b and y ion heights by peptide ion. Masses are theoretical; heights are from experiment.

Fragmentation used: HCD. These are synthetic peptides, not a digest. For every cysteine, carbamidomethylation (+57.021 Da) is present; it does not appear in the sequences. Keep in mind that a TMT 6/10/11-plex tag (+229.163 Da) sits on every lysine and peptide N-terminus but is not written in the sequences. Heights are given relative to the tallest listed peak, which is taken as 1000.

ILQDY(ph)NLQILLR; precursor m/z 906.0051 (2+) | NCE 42
```
175.119	850 [y(1)]
288.203	170 [y(2)]
343.254	1000 [b(1)]
401.287	240 [y(3)]
456.338	440 [b(2)]
514.371	170 [y(4)]
584.397	270 [b(3)]
642.430	110 [y(5)]
699.424	470 [b(4)]
755.514	90 [y(6)]
869.557	60 [y(7)]
942.453	90 [b(5)]
1056.496	270 [b(6)]
1112.586	180 [y(8)]
1169.581	110 [b(7)]
1227.613	50 [y(9)]
1297.639	60 [b(8)]
1468.756	80 [y(11)]
```

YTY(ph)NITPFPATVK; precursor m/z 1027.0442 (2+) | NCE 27
```
376.276	620 [y(1)]
393.234	250 [b(1)]
475.344	140 [y(2)]
494.281	90 [b(2)]
576.392	230 [y(3)]
737.311	70 [b(3)]
744.482	550 [y(5)]
851.354	180 [b(4)]
891.550	60 [y(6)]
964.438	510 [b(5)]
988.603	1000 [y(7)]
1065.486	590 [b(6)]
1089.651	440 [y(8)]
1202.735	80 [y(9)]
1309.607	270 [b(8)]
1316.778	60 [y(10)]
1477.697	80 [b(10)]
1660.855	110 [y(12)]
1677.813	60 [b(12)]
```

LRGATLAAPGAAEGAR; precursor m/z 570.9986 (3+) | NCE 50
```
175.119	1000 [y(1)]
246.156	40 [y(2)]
250.181	70 [b(2)²⁺]
252.132	20 [y(5)²⁺]
278.692	30 [b(3)²⁺]
303.178	480 [y(3)]
314.211	40 [b(4)²⁺]
343.254	200 [b(1)]
364.688	30 [y(8)²⁺]
364.734	290 [b(5)²⁺]
421.276	230 [b(6)²⁺]
432.220	110 [y(4)]
456.795	220 [b(7)²⁺]
492.314	90 [b(8)²⁺]
499.355	70 [b(2)]
503.257	170 [y(5)]
556.377	30 [b(3)]
569.351	100 [b(10)²⁺]
574.294	140 [y(6)]
604.869	20 [b(11)²⁺]
627.414	50 [b(4)]
631.316	600 [y(7)]
640.388	20 [b(12)²⁺]
799.406	50 [y(9)]
841.546	180 [b(6)]
870.443	60 [y(10)]
912.583	150 [b(7)]
983.620	70 [b(8)]
```

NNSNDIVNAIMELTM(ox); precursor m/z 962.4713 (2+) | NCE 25
```
166.053	224 [y(1)]
267.101	1000 [y(2)]
380.185	367 [y(3)]
509.228	163 [y(4)]
640.268	286 [y(5)]
659.331	41 [b(4)]
753.352	61 [y(6)]
774.358	143 [b(5)]
887.442	286 [b(6)]
938.432	20 [y(8)]
986.510	469 [b(7)]
1100.553	184 [b(8)]
1171.590	571 [b(9)]
1284.675	816 [b(10)]
1415.715	388 [b(11)]
1544.758	408 [b(12)]
1657.842	286 [b(13)]
```

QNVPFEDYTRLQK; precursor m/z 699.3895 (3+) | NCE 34
```
120.081	10 [imm. F]
358.229	190 [b(1)]
376.276	240 [y(1)]
387.263	20 [y(4)²⁺]
437.787	30 [y(5)²⁺]
472.272	300 [b(2)]
504.334	150 [y(2)]
519.319	1000 [y(6)²⁺]
571.340	560 [b(3)]
576.832	230 [y(7)²⁺]
617.418	150 [y(3)]
714.888	40 [y(9)²⁺]
740.375	60 [b(10)²⁺]
763.414	440 [y(10)²⁺]
812.948	60 [y(11)²⁺]
815.461	40 [b(5)]
860.946	30 [b(12)²⁺]
869.970	230 [y(12)²⁺]
944.504	70 [b(6)]
1059.531	200 [b(7)]
1525.821	50 [y(10)]
```

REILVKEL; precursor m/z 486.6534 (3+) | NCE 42
```
132.102	300 [y(1)]
193.639	370 [b(1)²⁺]
258.161	890 [b(2)²⁺]
314.703	300 [b(3)²⁺]
371.245	590 [b(4)²⁺]
420.779	350 [b(5)²⁺]
515.314	320 [b(2)]
599.408	160 [b(6)²⁺]
618.402	1000 [y(3)]
628.398	330 [b(3)]
717.471	500 [y(4)]
741.482	420 [b(4)]
830.555	150 [y(5)]
840.550	340 [b(5)]
943.639	70 [y(6)]
```

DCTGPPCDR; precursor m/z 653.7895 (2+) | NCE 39
```
175.119	830 [y(1)]
290.146	80 [y(2)]
345.197	640 [b(1)]
505.228	210 [b(2)]
547.229	60 [y(4)]
606.275	230 [b(3)]
644.282	190 [y(5)]
663.297	1000 [b(4)]
701.304	240 [y(6)]
760.350	90 [b(5)]
802.351	150 [y(7)]
962.382	560 [y(8)]
1132.460	280 [b(8)]
```